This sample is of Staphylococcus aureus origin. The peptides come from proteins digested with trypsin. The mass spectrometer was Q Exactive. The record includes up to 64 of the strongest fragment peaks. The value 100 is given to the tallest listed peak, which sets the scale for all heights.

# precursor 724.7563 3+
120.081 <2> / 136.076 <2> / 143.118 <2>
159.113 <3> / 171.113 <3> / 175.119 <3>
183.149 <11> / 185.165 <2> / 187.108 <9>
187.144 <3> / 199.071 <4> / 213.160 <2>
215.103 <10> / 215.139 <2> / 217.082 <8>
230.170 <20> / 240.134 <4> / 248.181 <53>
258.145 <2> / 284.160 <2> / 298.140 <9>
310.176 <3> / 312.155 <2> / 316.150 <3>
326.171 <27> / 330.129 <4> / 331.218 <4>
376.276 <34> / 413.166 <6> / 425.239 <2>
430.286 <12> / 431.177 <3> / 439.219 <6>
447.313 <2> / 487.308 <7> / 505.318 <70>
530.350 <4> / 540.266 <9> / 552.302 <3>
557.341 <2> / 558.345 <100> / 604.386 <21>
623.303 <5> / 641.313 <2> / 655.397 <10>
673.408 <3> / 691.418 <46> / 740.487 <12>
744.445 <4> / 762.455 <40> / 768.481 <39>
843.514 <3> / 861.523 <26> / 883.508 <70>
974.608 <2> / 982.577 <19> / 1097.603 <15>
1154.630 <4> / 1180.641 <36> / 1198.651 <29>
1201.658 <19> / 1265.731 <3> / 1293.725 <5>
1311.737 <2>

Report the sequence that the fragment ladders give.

Neutral precursor mass: 2171.247 Da, from m/z 724.7563 at charge 3+.

y series, reading in from the C-terminus, initial value water plus a proton (19.018):
y1 376.276: +357.258 = K(+229.16)
y2 505.318: +129.042 = E
y3 604.386: +99.068 = V
y4 691.418: +87.032 = S
y5 762.455: +71.037 = A
y6 861.523: +99.068 = V
y7 974.608: +113.085 = L/I
End of the y ladder to MH+: 1197.65 = residues not identified by this step

b series | from N-terminus | start H+ (1.007):
b1 331.218: +330.211 = T with the terminal +229.16
b2 430.286: +99.068 = V
b3 558.345: +128.059 = Q
b4 655.397: +97.052 = P
b5 768.481: +113.084 = L/I
b6 883.508: +115.027 = D
b7 982.577: +99.069 = V
b8 1097.603: +115.026 = D
b9 1198.651: +101.048 = T
b10 1311.737: +113.086 = L/I

The peptide assignment is [+229.1629]-TVQPIDVDTIVASVEK[+229.1629], for which the calculated mass is 2171.245 Da. The masses do not tell L from I, so that choice is not read from the ladders.

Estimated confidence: secure
Fragment annotation: {"y1": 376.276, "y2": 505.318, "y3": 604.386, "y4": 691.418, "y5": 762.455, "y6": 861.523, "y7": 974.608, "b1": 331.218, "b2": 430.286, "b3": 558.345, "b4": 655.397, "b5": 768.481, "b6": 883.508, "b7": 982.577, "b8": 1097.603, "b9": 1198.651, "b10": 1311.737, "y2-H2O": 487.308, "y4-H2O": 673.408, "y5-H2O": 744.445, "y6-H2O": 843.514, "b9-H2O": 1180.641, "b10-H2O": 1293.725, "a3": 530.350, "a5": 740.487, "int(VA-CO)": 143.118, "int(SV-CO)": 159.113, "int(VA)": 171.113, "int(IV-CO)": 185.165, "int(SV)": 187.108, "int(TI-CO)": 187.144, "int(DT-H2O)": 199.071, "int(IV)": 213.160, "int(DV)": 215.103, "int(TI)": 215.139, "int(DT)": 217.082, "int(VAS-H2O)": 240.134, "int(VAS)": 258.145, "int(VDT-H2O)": 298.140, "int(VDT)": 316.150, "int(PID)": 326.171, "int(DVD)": 330.129, "int(PIDV)": 425.239, "int(DVDT)": 431.177, "int(PIDVD)": 540.266, "int(PIDVDT)": 641.313, "tag ion": 230.170}